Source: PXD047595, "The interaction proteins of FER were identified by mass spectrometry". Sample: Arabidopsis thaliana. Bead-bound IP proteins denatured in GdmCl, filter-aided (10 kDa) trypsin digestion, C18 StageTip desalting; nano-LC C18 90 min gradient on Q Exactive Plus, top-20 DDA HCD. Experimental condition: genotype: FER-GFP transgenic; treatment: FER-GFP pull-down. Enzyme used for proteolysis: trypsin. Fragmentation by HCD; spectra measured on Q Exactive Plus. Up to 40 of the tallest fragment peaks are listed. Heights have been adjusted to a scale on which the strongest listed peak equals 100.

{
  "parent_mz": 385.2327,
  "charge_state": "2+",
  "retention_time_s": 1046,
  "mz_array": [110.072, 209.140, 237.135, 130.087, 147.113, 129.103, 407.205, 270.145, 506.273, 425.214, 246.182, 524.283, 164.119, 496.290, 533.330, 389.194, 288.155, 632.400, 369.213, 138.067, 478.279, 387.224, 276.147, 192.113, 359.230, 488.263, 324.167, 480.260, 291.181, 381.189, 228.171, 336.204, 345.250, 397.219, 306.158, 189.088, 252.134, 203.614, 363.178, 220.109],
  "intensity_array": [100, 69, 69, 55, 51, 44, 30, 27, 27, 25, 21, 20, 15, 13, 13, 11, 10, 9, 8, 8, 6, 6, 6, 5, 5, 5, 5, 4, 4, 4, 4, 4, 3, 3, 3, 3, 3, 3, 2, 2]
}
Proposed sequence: HVSTVVK [high, 99%]
Theoretical neutral mass: 768.4494 Da
Explained intensity: 86%
Observed mass: 768.451 Da
Specificity: one end was not made by the enzyme
Peaks accounted for: 110.072 is imm H, 209.140 is a_2, 237.135 is b_2, 130.087 is y_1-17, 147.113 is y_1, 129.103 is y_1-18, 407.205 is b_4-18, 270.145 is int VST-18, 506.273 is b_5-18, 425.214 is b_4, 246.182 is y_2, 524.283 is b_5, 496.290 is a_5, 533.330 is y_5, 288.155 is int VST, 632.400 is y_6, 387.224 is int VSTV, 324.167 is b_3, 228.171 is y_2-18, 345.250 is y_3, 397.219 is a_4, 306.158 is b_3-18, 189.088 is int ST